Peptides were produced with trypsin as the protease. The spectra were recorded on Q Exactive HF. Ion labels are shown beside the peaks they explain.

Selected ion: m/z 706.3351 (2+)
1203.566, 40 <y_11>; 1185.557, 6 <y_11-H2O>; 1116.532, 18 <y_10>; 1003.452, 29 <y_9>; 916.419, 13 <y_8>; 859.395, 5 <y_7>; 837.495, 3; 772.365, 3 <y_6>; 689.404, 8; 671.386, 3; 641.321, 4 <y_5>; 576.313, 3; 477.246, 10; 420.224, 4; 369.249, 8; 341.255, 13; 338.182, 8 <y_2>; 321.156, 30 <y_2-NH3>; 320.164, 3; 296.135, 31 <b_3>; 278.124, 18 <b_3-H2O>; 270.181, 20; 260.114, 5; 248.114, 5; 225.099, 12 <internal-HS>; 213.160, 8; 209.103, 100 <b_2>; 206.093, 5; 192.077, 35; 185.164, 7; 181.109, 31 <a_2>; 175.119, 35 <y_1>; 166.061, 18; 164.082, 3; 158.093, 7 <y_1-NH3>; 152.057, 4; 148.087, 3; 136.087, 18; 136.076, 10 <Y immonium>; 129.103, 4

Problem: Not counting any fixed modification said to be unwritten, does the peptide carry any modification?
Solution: No, nothing to report.

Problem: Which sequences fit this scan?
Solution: AHSLSGSMTTTYR
P(correct): 99%

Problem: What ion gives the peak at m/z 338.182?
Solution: Peak at m/z 338.182, assigned y_2: the last 2 residues (YR), charge 1+.

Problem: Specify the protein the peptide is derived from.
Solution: Exported protein (PMI1017, B4ETI9, Proteus mirabilis), residues 435 to 447.

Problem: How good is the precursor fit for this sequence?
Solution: Since the calculated m/z is 706.3354, the error works out to -0.4 ppm.

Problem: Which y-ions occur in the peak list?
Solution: y1, y2, y5, y6, y7, y8, y9, y10 and y11.